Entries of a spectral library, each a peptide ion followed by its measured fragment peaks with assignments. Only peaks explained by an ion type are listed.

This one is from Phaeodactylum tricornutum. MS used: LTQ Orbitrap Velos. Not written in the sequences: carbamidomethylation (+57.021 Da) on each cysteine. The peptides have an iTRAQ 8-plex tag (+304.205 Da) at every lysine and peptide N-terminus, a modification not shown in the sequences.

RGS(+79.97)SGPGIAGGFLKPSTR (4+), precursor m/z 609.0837
```text
175.119	0.029 y1
294.180	0.063 b3-H3PO4++
337.696	0.042 b4-H3PO4++
366.206	0.071 b5-H3PO4++
414.732	0.021 b6-H3PO4++
415.196	0.047 b5++
443.244	0.095 b7-H3PO4++
460.251	0.152 y4
492.231	0.029 b7++
499.785	0.085 b8-H3PO4++
503.319	0.026 y6++
535.304	0.059 b9-H3PO4++
535.650	0.022 y13+++
548.774	0.035 b8++
584.589	0.882 parent-H3PO4++++
584.840	1.000 parent-H3PO4++++ iso1
592.325	0.057 b11-H3PO4++
605.365	0.018 y8++
633.875	0.144 y9++
641.319	0.021 b11++
658.691	0.016 b14+++
665.862	0.027 b12-H3PO4++
669.393	0.177 y10++
725.935	0.033 y11++
754.445	0.047 y12++
802.973	0.068 y13++
831.483	0.017 y14++
831.984	0.023 y14++ iso1
874.999	0.033 y15++
885.484	0.022 b7-H3PO4
938.024	0.014 y17-H3PO4++
1005.637	0.014 y6
1266.743	0.014 y9
```
Confidence in the match: probable
Close rivals: RGSS(+79.97)GPGIAGGFLKPSTR (unlikely)

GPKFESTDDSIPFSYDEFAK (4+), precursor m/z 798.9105
```text
136.075	0.157 immonium Y
217.133	0.192 internal PF-CO
223.107	0.086 internal SY-CO
245.076	0.106 internal DE
245.128	0.164 internal PF
251.102	0.039 internal SY
279.097	0.062 internal YD
305.215	0.034 intact tag
314.149	0.200 internal PFS-H2O
332.160	0.157 internal PFS
366.130	0.054 internal SYD
451.315	0.400 y1
519.826	0.037 b4++
522.352	0.521 y2
584.348	0.110 b5++
610.250	0.267 internal PFSYD
669.420	0.333 y3
678.383	0.038 b7++
704.357	0.122 y9++
735.905	0.139 b8++
739.292	0.086 internal PFSYDE
780.455	0.034 y4-H2O
793.416	0.475 b9++
827.926	0.545 b10-H2O++
836.932	1.000 b10++
884.468	0.413 b11-H2O++
893.474	0.745 b11++
913.488	0.243 y5
1015.534	0.057 b13++
1050.047	0.042 b14-H2O++
1076.547	0.072 y6
1163.580	0.121 y7
1310.660	0.054 y8
1407.702	0.051 y9
1785.958	0.037 b11
```
Confidence in the match: confident